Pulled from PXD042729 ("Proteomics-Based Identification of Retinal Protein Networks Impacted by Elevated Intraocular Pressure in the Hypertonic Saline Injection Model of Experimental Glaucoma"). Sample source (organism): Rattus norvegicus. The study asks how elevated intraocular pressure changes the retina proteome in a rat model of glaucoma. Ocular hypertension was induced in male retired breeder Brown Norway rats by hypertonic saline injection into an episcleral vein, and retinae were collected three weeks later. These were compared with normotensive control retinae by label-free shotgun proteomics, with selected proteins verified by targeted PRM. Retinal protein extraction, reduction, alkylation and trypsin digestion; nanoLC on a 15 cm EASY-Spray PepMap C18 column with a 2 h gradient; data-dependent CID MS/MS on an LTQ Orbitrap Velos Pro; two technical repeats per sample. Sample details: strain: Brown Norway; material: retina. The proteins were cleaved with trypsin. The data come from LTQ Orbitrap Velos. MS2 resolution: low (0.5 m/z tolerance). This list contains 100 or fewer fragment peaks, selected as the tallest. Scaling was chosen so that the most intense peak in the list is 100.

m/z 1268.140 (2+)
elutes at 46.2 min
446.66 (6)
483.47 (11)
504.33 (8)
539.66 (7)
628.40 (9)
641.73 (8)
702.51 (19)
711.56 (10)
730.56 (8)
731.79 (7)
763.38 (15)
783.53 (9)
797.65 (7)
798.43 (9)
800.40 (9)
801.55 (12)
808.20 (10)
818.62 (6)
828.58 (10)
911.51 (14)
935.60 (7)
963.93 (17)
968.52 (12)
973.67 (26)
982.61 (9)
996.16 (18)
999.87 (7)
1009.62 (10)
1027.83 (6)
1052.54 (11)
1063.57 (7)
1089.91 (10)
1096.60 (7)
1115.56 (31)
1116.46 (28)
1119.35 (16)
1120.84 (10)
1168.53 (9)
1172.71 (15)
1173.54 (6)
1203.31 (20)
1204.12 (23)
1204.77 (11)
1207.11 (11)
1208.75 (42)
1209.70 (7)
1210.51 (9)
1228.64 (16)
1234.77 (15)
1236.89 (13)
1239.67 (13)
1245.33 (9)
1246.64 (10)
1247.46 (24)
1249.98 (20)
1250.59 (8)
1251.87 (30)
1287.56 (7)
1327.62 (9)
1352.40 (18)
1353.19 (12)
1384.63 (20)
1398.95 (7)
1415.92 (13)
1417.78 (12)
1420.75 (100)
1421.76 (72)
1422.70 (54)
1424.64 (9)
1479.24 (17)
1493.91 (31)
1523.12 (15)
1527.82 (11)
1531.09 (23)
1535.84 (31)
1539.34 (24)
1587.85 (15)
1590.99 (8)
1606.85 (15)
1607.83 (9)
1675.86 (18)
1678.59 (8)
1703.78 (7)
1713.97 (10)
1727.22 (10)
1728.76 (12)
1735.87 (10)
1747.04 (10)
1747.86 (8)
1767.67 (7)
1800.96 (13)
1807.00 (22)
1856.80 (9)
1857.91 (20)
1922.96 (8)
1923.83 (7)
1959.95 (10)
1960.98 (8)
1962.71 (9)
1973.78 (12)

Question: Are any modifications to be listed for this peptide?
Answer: No.

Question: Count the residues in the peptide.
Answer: 25 residues.

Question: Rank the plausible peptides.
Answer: GAGLFVGQAGAADPDKFQGMISELR (0.99)

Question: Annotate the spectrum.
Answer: 504.33 -> y4, 1208.75 -> y10, 1420.75 -> y12, 1535.84 -> y13, 1606.85 -> y14, 996.16 -> y19^2, 1119.35 -> y21^2, 1204.12 -> y23^2, 1239.67 -> y24^2, 730.56 -> b8, 801.55 -> b9, 1115.56 -> b13, 1327.62 -> b15, 1063.57 -> y9-NH3, 783.53 -> b9-H2O, 911.51 -> b11-H2O, 982.61 -> b12-H2O, 1713.97 -> b18-NH3, 702.51 -> a8, 1116.46 -> b13 isotope, 1209.70 -> y10 isotope, 1421.76 -> y12 isotope, 1607.83 -> y14 isotope

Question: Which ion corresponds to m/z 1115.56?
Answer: m/z 1115.56: b13, the first 13 residues (GAGLFVGQAGAAD), charge 1+.

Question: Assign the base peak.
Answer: Assignment for m/z 1420.75: y12, i.e. the last 12 residues (PDKFQGMISELR), charge 1+.